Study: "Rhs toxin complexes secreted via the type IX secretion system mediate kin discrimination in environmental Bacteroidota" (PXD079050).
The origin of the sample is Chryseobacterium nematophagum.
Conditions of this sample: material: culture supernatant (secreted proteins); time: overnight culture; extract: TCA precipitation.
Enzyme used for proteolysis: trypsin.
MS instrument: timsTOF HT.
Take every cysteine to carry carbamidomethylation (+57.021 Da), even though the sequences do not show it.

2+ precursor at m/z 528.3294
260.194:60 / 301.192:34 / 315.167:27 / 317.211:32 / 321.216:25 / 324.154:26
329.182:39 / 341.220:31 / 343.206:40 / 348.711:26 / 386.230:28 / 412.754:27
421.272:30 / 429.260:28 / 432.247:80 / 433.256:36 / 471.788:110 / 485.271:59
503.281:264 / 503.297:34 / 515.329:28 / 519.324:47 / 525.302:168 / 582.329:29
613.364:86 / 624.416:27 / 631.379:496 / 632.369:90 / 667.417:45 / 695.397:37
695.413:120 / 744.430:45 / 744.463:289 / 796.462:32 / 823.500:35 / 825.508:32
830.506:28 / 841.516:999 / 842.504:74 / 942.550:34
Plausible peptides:
1. LTPIKAN[Deamidated]GIK [95%]
PTMs: deamidation on N7
Calculated monoisotopic mass: 1054.6386 Da
Precursor mass error: +5.3 ppm
Explained intensity: 71%
Bond coverage: 7 of 9
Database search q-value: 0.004
Protein: Outer membrane lipoprotein carrier protein LolA (D1631_10595, A0A3M7LB71)
Protein positions: 147-156
Protein's organism: Chryseobacterium nematophagum
Fragment assignments: 260.194 y2, 432.247 y4, 503.281 y5, 631.379 y6, 744.463 y7, 841.516 y8, 942.550 y9, 471.788 y9^2, 624.416 b6, 796.462 b8, 412.754 y8-17^2, 519.324 precursor-18^2, 315.167 KAN[Deamidated] internal, 525.302 PIKAN[Deamidated] internal, 582.329 PIKAN[Deamidated]G internal